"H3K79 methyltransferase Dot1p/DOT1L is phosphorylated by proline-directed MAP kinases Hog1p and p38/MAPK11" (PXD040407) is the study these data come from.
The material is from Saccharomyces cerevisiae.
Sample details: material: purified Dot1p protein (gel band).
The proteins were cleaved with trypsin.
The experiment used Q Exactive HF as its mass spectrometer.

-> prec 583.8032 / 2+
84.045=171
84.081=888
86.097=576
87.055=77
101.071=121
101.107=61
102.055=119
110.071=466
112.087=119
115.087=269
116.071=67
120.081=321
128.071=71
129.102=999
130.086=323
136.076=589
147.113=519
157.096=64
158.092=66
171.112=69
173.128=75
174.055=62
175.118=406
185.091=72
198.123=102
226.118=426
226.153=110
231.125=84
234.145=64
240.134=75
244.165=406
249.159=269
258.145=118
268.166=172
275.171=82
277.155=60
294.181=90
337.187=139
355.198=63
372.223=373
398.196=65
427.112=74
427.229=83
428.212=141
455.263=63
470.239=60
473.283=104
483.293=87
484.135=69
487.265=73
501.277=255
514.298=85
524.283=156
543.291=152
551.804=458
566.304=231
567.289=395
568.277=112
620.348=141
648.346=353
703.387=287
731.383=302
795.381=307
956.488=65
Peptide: RSSAVFM[Oxidation]PQK
Match confidence: confident, 99%
Calculated mass: 1165.5914 Da
Intensity explained: 47%
Backbone bonds with an ion: 5 of 9
From protein: Protein SSD1 (SSD1, P24276)
Location: 750-759
Neutral mass: 1165.592 Da
Fragment matches:
mz,ion
129.102,y1-H2O
84.081,K-NH3 immonium
147.113,y1
551.804,parent-CH4SO++
372.223,y3
648.346,b6
130.086,y1-NH3
120.081,F immonium
795.381,b7
731.383,b7-CH4SO
501.277,b5
84.045,Q-NH3 immonium
620.348,a6
101.071,Q immonium
112.087,R-NH3 immonium
258.145,y2-NH3
473.283,a5
275.171,y2
398.196,b7++
956.488,b9-CH4SO
455.263,y4-CH4SO
355.198,y3-NH3
101.107,K immonium